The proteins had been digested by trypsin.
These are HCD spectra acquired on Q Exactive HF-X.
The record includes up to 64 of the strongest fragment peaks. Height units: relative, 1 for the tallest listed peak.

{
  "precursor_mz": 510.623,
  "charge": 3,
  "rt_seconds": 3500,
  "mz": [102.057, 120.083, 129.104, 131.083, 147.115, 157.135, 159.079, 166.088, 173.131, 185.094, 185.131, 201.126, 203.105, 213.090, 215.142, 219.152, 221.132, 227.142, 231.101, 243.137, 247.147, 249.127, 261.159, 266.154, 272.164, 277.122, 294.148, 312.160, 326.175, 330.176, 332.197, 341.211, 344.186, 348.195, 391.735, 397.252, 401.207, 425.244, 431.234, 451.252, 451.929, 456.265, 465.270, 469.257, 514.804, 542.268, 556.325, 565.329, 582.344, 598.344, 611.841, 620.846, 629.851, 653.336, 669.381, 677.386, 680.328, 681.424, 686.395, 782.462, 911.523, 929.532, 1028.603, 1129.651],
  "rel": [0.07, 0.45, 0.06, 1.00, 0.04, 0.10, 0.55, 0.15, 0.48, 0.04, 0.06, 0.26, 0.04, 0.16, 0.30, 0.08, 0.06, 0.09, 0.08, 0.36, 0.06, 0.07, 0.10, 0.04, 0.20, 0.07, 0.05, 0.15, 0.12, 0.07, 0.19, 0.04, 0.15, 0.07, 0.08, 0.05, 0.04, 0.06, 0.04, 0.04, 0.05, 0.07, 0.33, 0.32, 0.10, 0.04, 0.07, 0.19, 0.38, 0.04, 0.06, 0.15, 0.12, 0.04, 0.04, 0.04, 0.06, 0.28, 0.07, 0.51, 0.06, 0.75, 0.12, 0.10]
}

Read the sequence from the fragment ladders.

The 3+ precursor ion, m/z 510.623, has neutral mass 1528.847 Da.

Starting from water plus a proton (19.018), the y series reads from the C-terminus:
y1 147.115: +128.097 = K
y? 261.159: +114.044 = perhaps N, or G + G
y? 332.197: +71.038 = A
y? 469.257: +137.060 = H
y? 582.344: +113.087 = L/I
y? 782.462: +200.118 = possibly L/I + S, or T + V
y? 929.532: +147.070 = F
y? 1028.603: +99.071 = V
y? 1129.651: +101.048 = T
Whole peptide (MH+) minus the last y ion: 400.20 = residues not identified by this step

b ions: N-terminus first, starting mass one proton (1.007):
b2 159.079: +158.072 = possibly A + S, or G + T
b3 272.164: +113.085 = L/I
b4 401.207: +129.043 = E

These singly charged ions give only part of the sequence: {158.072}LETVF{200.118}LHA{114.044}K. Any L could be I.

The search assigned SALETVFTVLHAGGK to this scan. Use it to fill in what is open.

SA accounts for the 158.072 gap (calc. 158.069).
TV accounts for the 200.118 gap (calc. 200.116).
GG accounts for the 114.044 gap (calc. 114.043).
Whole peptide: calculated 1528.825 Da, measured 1528.847.

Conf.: 0.99
Peak assignments:
* 102.057 = imm E
* 120.083 = imm F
* 129.104 = y1-H2O
* 131.083 = y3++
* 147.115 = y1
* 157.135 = internal AL-CO
* 159.079 = b2
* 173.131 = internal TV-CO
* 185.131 = internal AL
* 201.126 = internal TV
* 203.105 = internal ET-CO
* 213.090 = internal ET-H2O
* 215.142 = internal LE-CO
* 219.152 = internal VF-CO
* 221.132 = internal FT-CO
* 231.101 = internal ET
* 243.137 = internal LE
* 247.147 = internal VF
* 249.127 = internal FT
* 261.159 = y3
* 272.164 = b3
* 326.175 = internal LET-H2O
* 332.197 = y4
* 341.211 = y7++
* 344.186 = internal LET
* 348.195 = internal TVF
* 391.735 = y8++
* 401.207 = b4
* 456.265 = y9-H2O++
* 465.270 = y9++
* 469.257 = y5
* 514.804 = y10++
* 556.325 = y11-H2O++
* 565.329 = y11++
* 582.344 = y6
* 620.846 = y12-H2O++
* 629.851 = y12++
* 677.386 = y13-H2O++
* 686.395 = y13++
* 782.462 = y8
* 911.523 = y9-H2O
* 929.532 = y9
* 1028.603 = y10
* 1129.651 = y11